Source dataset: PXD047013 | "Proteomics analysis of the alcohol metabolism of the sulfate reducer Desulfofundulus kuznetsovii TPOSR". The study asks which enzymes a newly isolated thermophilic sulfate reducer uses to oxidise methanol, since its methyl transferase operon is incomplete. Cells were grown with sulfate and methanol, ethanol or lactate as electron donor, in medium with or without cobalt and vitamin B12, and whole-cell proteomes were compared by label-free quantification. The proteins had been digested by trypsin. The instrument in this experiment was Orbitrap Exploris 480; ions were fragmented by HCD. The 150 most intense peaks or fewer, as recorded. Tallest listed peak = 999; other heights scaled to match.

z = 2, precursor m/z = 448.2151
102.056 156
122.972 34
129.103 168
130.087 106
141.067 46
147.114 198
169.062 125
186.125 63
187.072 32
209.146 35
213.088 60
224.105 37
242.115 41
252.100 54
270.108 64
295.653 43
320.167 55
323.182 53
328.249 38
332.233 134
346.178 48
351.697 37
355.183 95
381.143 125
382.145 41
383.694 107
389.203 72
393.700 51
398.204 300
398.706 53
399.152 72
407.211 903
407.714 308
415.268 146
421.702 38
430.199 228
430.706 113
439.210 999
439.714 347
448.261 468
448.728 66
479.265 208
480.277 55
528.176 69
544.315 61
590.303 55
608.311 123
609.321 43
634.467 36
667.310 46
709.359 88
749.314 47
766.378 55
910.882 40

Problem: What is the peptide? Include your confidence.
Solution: EGTEM[Oxidation]GKK
Confidence in the match: very high, 99%
Competing matches: -

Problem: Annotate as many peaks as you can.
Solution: 102.056 a1, 129.103 y1-H2O, 130.087 y1-NH3, 147.114 y1, 169.062 b2-H2O, 186.125 internal-GK, 187.072 b2, 270.108 b3-H2O, 295.653 y5-H2O^2, 323.182 y6-CH4SO^2, 332.233 y3, 346.178 y6-H2O^2, 351.697 y7-CH4SO^2, 355.183 y6^2, 383.694 y7^2, 399.152 b4-H2O, 415.268 y4-CH4SO, 439.210 p-H2O^2, 439.714 p-H2O^2+i, 479.265 y4, 544.315 y5-CH4SO, 590.303 y5-H2O, 608.311 y5, 709.359 y6, 749.314 b7, 766.378 y7

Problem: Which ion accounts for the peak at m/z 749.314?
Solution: Ion: b7. m/z: 749.314. Corresponds to the first 7 residues (EGTEMGK), charge 1+.

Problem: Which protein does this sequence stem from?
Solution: Adenylate kinase (adk, A0A6N7IUR6, Desulfofundulus thermobenzoicus), residues 41 to 48 (other genes whose proteins hold it: 1).